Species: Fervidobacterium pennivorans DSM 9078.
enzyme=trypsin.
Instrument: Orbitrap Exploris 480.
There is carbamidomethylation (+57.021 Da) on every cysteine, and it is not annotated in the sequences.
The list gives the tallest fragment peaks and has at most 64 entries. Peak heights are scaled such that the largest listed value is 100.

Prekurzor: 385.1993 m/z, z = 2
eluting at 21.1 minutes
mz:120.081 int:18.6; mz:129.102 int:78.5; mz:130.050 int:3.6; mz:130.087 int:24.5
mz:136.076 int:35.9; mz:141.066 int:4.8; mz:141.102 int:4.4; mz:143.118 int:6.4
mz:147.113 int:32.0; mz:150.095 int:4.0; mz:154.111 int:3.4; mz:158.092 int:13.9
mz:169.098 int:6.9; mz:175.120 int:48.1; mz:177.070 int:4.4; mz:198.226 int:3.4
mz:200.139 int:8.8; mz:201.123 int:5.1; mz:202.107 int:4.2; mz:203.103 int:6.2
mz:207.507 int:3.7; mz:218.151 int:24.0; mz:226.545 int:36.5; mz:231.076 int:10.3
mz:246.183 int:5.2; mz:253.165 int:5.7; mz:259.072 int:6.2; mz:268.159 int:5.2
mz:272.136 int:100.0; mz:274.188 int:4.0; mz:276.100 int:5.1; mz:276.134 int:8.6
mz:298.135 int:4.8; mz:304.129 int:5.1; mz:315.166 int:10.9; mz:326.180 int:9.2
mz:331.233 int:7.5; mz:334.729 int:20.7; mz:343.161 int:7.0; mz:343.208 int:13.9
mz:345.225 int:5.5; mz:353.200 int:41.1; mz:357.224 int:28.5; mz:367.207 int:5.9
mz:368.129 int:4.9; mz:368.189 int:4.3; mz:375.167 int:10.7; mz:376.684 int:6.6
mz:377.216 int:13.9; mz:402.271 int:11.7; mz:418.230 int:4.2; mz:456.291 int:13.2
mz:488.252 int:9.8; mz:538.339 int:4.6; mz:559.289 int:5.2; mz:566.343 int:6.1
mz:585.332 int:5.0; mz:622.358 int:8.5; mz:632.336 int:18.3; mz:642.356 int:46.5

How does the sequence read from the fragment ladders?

Converting the precursor at m/z 385.1993 (2+) to neutral mass gives 768.384 Da.

In the y series, reading runs from the C-terminus and begins at water plus a proton (19.018):
y1 147.113: +128.095 = K
y2 218.151: +71.038 = A
y3 331.233: +113.082 = L/I
y4 402.271: +71.038 = A
y6 622.358: +220.087 = a gap, perhaps G + Y
How far from the last y ion to MH+? 147.03 = M(+15.99)

Result: M[+15.9949]<220.087>ALAK, incomplete where a mass is shown. L is written for L/I.

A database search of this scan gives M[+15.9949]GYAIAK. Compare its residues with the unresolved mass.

Gap 220.087 -> GY (220.085)
Total: 768.384 Da calculated, 768.384 Da from the precursor.

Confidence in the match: high
Fragment ions: y1-H2O 129.102, y1-NH3 130.087, imm. Y 136.076, b2-CH4SO 141.066, y1 147.113, a2 177.070, y2-H2O 200.139, y2-NH3 201.123, y2 218.151, b3-CH4SO 304.129, y3 331.233, prec-CH4SO^2+ 353.200, b3 368.129, b4-CH4SO 375.167, prec-NH3^2+ 376.684, y4 402.271, b5-CH4SO 488.252, b6-CH4SO 559.289, y6 622.358